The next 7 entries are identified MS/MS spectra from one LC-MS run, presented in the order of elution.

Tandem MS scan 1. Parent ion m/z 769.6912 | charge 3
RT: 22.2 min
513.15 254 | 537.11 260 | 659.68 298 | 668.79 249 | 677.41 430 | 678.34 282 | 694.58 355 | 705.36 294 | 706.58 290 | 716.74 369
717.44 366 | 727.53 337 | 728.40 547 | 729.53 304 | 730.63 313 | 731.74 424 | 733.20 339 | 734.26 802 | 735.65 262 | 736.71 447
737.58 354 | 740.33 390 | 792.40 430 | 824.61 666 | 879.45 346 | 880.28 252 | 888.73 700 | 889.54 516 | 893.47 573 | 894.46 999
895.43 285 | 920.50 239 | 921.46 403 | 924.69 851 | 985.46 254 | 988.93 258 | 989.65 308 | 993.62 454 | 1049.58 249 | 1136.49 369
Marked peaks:
- y5+, 677.41
- y7+ +EN, 920.50
- y13++, 740.33
- y16++ +PAQ, 888.73
- y19+++ +NKE, 716.74
- b10++, 537.11
- b13++ +VSQ, 694.58
- y4-NH3+, 513.15
Matches: {"C(+57.02)NKEPAQTSGVSQENM(+15.99)NLQR": 0.90}
Matched intensity: 19%
Backbone bonds with an ion: 6 of 19
Order not fixed by the main ion series: N2-E4, P5-Q7, T8-G10, V11-Q13, E14-N15, M16-R20

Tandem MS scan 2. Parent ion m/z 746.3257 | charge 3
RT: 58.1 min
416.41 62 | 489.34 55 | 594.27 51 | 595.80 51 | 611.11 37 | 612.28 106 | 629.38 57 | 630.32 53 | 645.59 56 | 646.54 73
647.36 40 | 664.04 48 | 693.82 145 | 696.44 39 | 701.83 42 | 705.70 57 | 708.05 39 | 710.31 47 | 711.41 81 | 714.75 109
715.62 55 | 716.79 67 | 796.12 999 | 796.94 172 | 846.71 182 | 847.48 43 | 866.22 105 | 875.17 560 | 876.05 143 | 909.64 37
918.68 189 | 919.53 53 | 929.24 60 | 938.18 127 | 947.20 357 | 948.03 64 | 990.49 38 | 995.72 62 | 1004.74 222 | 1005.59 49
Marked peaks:
- y9+, 990.49
- y11++ +AE, 595.80
- y12++ +V, 645.59
- y15++ +PGF, 796.12
- y16++ +T, 846.71
- y17++ +G, 875.17
- y18++ +S, 918.68
- y19++ +G, 947.20
- y20++ +D, 1004.74
- b5+, 489.34
- y19-H2O++, 938.18
- y17-H2O++ or y17-NH3++, 866.22
Matches: {"DNDGSGTPGFVAESTGHQMSSR": 0.90}
Matched intensity: 61%
Backbone bonds with an ion: 9 of 21
Order not fixed by the main ion series: D1-N2, P8-F10, A12-E13, S14-R22

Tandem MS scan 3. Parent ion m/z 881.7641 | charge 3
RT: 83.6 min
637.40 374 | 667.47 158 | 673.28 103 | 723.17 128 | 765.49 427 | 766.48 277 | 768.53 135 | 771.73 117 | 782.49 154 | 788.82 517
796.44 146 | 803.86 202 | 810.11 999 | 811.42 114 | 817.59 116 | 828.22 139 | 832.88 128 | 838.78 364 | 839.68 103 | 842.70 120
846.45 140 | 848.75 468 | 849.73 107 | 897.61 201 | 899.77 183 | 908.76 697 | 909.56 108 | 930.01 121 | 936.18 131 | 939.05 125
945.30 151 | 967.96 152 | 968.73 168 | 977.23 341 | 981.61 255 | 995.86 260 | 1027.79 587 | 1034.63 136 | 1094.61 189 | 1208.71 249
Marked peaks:
- y5+, 667.47
- y6+ +E, 796.44
- y7+ +T, 897.61
- y8+ +H, 1034.63
- y14++, 908.76
- y15++ +H, 977.23
- y16++ +T, 1027.79
- y19+++ +PYL, 810.11
- y20+++ +S, 838.78
- b6-H2O+ or y10++, 673.28
Matches: {"ESPYLTHPIFNM(+15.99)YHTEHELLR": 0.90}
Matched intensity: 39%
Backbone bonds with an ion: 9 of 20
Order not fixed by the main ion series: P3-L5, P8-Y13, H17-R21

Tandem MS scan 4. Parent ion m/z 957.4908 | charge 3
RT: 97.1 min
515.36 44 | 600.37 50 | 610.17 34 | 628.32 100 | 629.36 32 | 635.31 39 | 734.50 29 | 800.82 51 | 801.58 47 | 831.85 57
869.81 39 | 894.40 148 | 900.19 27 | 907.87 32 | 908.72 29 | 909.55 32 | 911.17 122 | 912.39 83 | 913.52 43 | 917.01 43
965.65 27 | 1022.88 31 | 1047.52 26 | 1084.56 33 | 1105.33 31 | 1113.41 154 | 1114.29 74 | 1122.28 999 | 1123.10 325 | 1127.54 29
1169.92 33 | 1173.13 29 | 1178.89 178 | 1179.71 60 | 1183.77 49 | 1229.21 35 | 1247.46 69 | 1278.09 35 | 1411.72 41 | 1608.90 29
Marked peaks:
- y6+, 635.31
- y7+ +V, 734.50
- y15++, 800.82
- y18++ +ISE, 965.65
- y19++ +D, 1022.88
- y21++ +PT, 1122.28
- y22++ +L, 1178.89
- y23++ +H, 1247.46
- b4+, 515.36
- b5+ +L, 628.32
- b16++, 911.17
- b5+ 13C, 629.36
Matches: {"YTIHLPTDISEIRPGQDVTVTTDNGK": 0.90}
Matched intensity: 51%
Backbone bonds with an ion: 9 of 25
Order not fixed by the main ion series: Y1-I3, P6-T7, I9-E11, I12-Q16, D17-T19, T21-K26

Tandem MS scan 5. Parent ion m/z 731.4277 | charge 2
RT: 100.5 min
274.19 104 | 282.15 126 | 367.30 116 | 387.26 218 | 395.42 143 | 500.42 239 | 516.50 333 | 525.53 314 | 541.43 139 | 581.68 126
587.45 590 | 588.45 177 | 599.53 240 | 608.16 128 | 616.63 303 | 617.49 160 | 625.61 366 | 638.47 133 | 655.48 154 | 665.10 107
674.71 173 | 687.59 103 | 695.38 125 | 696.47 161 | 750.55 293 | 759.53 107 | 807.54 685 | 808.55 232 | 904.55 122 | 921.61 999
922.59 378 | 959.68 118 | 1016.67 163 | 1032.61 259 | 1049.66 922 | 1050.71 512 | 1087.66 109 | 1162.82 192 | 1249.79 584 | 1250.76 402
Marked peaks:
- y2+ +VR, 274.19
- y3+ +L, 387.26
- y4+ +L, 500.42
- y5+ +S, 587.45
- y6+ +Y, 750.55
- y7+ +G, 807.54
- y8+ +N, 921.61
- y9+ +Q, 1049.66
- y9++, 525.53
- y10+ +I, 1162.82
- y11+ +S, 1249.79
- y11++, 625.61
- b5+, 541.43
- b6+ +N, 655.48
- y8-NH3+, 904.55
- y9-NH3+, 1032.61
- y9-H2O++, 516.50
- y11-H2O++, 616.63
- b3-H2O+, 282.15
- b6-NH3+, 638.47
- b7-NH3+, 695.38
- b4-H2O+ or y7-H2O++, 395.42
- y5+ 13C, 588.45
- y7+ 13C, 808.55
- y8+ 13C, 922.59
- y9+ 13C, 1050.71
- y11+ 13C, 1250.76
Matches: {"IVSIQNGYSLLVR": 0.99}
Matched intensity: 83%
Backbone bonds with an ion: 10 of 12
Order not fixed by the main ion series: I1-V2, V12-R13

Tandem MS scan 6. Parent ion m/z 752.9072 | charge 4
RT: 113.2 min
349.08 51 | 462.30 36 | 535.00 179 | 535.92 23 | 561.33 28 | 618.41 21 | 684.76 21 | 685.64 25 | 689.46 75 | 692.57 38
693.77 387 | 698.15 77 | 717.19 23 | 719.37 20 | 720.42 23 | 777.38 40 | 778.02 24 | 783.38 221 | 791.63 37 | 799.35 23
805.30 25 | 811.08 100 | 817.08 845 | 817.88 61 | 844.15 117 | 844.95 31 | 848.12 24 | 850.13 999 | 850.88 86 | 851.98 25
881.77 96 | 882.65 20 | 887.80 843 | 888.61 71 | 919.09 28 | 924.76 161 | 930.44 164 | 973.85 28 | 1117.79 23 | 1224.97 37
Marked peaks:
- y8+, 799.35
- y10++ +LR, 535.00
- y14++, 791.63
- y15++ +L, 848.12
- y17++ +NH, 973.85
- y18+++ +E, 692.57
- y21+++ +NGT, 783.38
- y22++ +T, 1224.97
- y22+++, 817.08
- y23+++ +V, 850.13
- y24+++ +I, 887.80
- y25+++ +Q, 930.44
- b3+ +GYQ, 349.08
- b4+ +I, 462.30
- b5+ +V, 561.33
- y24-H2O+++, 881.77
- y23-H2O+++ or y23-NH3+++, 844.15
Matches: {"GYQIVTNGTENHLVLWDLRPLGLTGNK": 0.90}
Matched intensity: 73%
Backbone bonds with an ion: 11 of 26
Order not fixed by the main ion series: G1-Y2, N7-T9, N11-H12, V14-D17, L18-R19, P20-K27

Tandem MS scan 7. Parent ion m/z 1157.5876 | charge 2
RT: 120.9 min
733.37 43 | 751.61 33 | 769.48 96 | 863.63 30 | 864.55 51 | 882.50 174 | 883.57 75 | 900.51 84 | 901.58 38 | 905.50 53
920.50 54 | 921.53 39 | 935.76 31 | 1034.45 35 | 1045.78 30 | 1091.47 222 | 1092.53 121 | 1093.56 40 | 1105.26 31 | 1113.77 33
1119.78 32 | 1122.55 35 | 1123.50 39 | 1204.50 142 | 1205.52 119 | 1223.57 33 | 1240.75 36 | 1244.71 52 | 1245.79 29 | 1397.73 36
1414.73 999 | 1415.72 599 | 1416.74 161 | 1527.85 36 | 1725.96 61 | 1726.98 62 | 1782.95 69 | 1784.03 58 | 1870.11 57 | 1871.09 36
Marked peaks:
- y6+, 733.37
- y8+ +GD, 905.50
- y9+ +E, 1034.45
- y10+ +G, 1091.47
- y11+ +I, 1204.50
- y13+ +PI, 1414.73
- y14+ +I, 1527.85
- y16+ +PT, 1725.96
- y16++, 863.63
- y17+ +G, 1782.95
- y18+ +S, 1870.11
- y18++, 935.76
- b9+, 900.51
- y13-NH3+, 1397.73
- b8-H2O+, 769.48
- b9-H2O+, 882.50
- b9-H2O+ 13C, 883.57
- b9+ 13C, 901.58
- y10+ 13C, 1092.53
- y11+ 13C, 1205.52
- y13+ 13C, 1415.72
- y16+ 13C, 1726.98
- y17+ 13C, 1784.03
- y18+ 13C, 1871.09
Matches: {"FAILSGPTIPIIGEGDEEANDR": 0.90}
Matched intensity: 82%
Backbone bonds with an ion: 10 of 21
Order not fixed by the main ion series: F1-L4, P7-T8, P10-I11, G15-D16, E17-R22

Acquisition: Sample origin: Arabidopsis thaliana. The sample: strain: Col-0; material: whole seedlings; genotype: overexpression of GFP-ΔMRF7 (lacking DUF593); treatment: GFP-Trap pull-down; time: 2 weeks; medium: half-strength MS agar; extract: GFP-Trap co-immunoprecipitate, in-gel trypsin digest. Proteolytic enzyme: trypsin. Fragmentation by CID; spectra measured on LTQ Orbitrap Velos. Expect fragment mass errors of up to 0.5 m/z.